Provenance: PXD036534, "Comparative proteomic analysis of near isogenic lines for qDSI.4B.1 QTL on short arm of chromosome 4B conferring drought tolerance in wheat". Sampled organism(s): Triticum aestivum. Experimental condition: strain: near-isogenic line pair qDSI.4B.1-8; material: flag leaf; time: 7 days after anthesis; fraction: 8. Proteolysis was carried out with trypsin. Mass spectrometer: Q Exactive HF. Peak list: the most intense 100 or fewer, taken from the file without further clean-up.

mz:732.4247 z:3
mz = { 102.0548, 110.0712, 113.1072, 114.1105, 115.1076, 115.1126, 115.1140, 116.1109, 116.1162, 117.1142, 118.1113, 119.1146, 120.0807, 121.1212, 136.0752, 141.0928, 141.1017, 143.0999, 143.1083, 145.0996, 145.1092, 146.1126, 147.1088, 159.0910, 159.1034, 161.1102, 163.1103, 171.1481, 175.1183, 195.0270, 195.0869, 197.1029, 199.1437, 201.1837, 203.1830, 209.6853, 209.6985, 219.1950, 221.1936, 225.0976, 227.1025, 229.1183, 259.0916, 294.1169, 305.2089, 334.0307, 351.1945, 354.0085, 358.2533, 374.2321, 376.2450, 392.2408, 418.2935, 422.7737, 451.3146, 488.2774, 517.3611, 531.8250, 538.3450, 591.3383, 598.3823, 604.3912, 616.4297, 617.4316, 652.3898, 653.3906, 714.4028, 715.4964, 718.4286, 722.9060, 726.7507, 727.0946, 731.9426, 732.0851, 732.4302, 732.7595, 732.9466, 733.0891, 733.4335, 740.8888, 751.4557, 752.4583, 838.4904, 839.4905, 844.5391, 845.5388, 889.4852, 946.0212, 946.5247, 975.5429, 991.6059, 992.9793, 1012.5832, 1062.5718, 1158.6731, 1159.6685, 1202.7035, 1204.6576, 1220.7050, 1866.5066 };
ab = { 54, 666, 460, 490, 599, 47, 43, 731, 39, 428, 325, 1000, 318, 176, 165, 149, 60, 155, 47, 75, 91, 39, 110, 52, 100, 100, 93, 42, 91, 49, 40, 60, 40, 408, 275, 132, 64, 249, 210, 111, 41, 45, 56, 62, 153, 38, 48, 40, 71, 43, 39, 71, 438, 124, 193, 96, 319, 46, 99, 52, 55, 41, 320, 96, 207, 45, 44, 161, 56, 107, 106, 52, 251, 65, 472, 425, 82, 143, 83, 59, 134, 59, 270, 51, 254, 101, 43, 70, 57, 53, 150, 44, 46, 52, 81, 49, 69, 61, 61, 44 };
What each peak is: 451.3146 -> y1, 538.3450 -> y2, 652.3898 -> y3, 751.4557 -> y4, 838.4904 -> y5, 975.5429 -> y6, 488.2774 -> y6++, 1062.5718 -> y7, 1204.6576 -> y9, 740.8888 -> y11++, 889.4852 -> y14++, 418.2935 -> b1, 517.3611 -> b2, 616.4297 -> b3, 715.4964 -> b4, 844.5391 -> b5, 991.6059 -> b6, 1220.7050 -> b9, 722.9060 -> b11++, 1202.7035 -> b9-H2O, 726.7507 -> precursor-NH3+++, 171.1481 -> internal-VV-CO, 197.1029 -> internal-SH-CO, 199.1437 -> internal-VV, 225.0976 -> internal-SH, 229.1183 -> internal-VE, 102.0548 -> Imm-E, 110.0712 -> Imm-H, 305.2089 -> tag ion, 113.1072 -> reporter, 114.1105 -> reporter, 115.1076 -> reporter, 115.1126 -> reporter, 115.1140 -> reporter, 116.1109 -> reporter, 116.1162 -> reporter, 117.1142 -> reporter, 118.1113 -> reporter, 119.1146 -> reporter, 121.1212 -> reporter, 617.4316 -> b3 iso1, 653.3906 -> y3 iso1, 752.4583 -> y4 iso1, 839.4905 -> y5 iso1, 845.5388 -> b5 iso1
Match: (+304.21)-LVVVEFAASHSVNSK(+304.21)
Reliability: 99%
Monoisotopic mass: 2194.2571 Da | Bond coverage: 13 of 14 | Order taken from the database: none